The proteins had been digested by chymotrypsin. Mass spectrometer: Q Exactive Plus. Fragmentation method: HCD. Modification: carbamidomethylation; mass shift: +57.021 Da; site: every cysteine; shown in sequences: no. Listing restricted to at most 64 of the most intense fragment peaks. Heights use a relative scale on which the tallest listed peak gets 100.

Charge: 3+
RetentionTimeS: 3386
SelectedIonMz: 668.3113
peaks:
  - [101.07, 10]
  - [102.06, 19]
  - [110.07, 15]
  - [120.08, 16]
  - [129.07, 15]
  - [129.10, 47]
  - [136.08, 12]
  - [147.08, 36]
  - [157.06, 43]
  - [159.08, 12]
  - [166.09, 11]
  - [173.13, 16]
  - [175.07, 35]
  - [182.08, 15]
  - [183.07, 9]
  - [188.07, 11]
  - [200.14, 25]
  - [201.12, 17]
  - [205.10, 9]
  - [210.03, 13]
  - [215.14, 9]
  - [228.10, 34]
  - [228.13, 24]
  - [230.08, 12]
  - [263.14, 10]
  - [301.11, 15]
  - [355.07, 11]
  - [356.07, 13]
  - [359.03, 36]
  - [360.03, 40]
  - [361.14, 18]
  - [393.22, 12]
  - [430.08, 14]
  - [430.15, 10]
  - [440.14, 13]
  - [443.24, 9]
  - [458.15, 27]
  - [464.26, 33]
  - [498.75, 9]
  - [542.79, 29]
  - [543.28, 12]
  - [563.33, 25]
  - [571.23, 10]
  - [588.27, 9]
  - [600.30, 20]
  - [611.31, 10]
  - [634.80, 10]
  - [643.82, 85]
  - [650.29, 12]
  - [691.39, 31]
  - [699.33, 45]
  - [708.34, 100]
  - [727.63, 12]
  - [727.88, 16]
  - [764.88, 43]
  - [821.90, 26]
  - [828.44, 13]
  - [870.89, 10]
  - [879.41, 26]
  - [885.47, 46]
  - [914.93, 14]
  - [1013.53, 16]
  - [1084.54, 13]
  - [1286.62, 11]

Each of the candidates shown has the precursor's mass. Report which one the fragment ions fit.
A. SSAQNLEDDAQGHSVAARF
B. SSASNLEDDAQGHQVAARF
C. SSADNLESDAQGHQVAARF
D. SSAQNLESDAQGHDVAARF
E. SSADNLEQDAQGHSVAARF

C, which is SSADNLESDAQGHQVAARF. Matches among the b and y ions: 7 for A, 15 for B, 21 for C, 7 for D and 14 for E.

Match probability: 0.99
Peak labels:
- 708.34: y13(2+)
- 643.82: y12(2+)
- 885.47: y8
- 699.33: y13-18(2+)
- 157.06: b2-18
- 764.88: y14(2+)
- 147.08: a2
- 175.07: b2
- 228.10: b3-18
- 464.26: y4
- 691.39: y6
- 542.79: y10(2+)
- 458.15: b5-17
- 821.90: y15(2+)
- 879.41: y16(2+)
- 200.14: int(NL-28)
- 563.33: y5
- 228.13: int(NL)
- 600.30: y11(2+)
- 102.06: E immonium
- 361.14: b4
- 120.08: F immonium
- 1013.53: y9
- 301.11: int(ADN)
- 110.07: H immonium
- 914.93: y17(2+)
- 828.44: y7
- 159.08: int(SA)
- 393.22: y3
- 230.08: int(DN)
- 166.09: y1
- 1286.62: y12
- 634.80: y12-18(2+)
- 101.07: Q immonium
- 571.23: b6-17
- 870.89: y16-17(2+)
- 443.24: y8(2+)
- 588.27: b6
- 498.75: y9-17(2+)